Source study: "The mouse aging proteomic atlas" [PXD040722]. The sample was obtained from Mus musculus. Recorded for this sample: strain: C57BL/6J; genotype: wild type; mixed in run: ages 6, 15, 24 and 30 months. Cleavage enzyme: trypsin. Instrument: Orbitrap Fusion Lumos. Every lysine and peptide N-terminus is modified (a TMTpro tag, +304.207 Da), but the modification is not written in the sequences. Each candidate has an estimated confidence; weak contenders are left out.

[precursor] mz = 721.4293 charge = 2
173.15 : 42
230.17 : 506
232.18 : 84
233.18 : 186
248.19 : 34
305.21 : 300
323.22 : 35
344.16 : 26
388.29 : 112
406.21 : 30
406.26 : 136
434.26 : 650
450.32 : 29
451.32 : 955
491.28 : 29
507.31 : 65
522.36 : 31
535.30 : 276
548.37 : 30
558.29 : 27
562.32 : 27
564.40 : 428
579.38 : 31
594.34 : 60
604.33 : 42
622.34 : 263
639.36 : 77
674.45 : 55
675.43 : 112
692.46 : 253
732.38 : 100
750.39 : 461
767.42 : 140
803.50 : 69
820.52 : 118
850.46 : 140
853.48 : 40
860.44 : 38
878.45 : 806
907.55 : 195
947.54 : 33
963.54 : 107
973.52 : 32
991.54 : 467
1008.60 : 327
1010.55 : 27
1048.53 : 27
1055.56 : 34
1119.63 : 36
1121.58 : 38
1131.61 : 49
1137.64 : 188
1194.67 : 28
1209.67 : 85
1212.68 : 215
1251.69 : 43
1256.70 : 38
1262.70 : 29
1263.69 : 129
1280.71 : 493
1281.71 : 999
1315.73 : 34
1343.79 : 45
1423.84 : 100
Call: ETSQQLK
Reliability: 95%
Monoisotopic mass: 1440.8433 Da | Mass error: +0.5 ppm | Matched intensity: 61% | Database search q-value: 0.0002 | Residues whose order the peaks leave open: none
Identified fragments:
ion	m/z
y1+	451.32
y2+	564.40
y3+	692.46
y4+	820.52
y5+	907.55
y6+	1008.60
b1+	434.26
b2+	535.30
b3+	622.34
b4+	750.39
b5+	878.45
b6+	991.54
y3-H2O+	674.45
y3-NH3+	675.43
y4-NH3+	803.50
b3-H2O+	604.33
b4-H2O+	732.38
b5-H2O+	860.44
b6-H2O+	973.52
a1+	406.26
a2+	507.31
a3+	594.34
a5+	850.46
a6+	963.54
internal SQQ	344.16
whole tag	305.21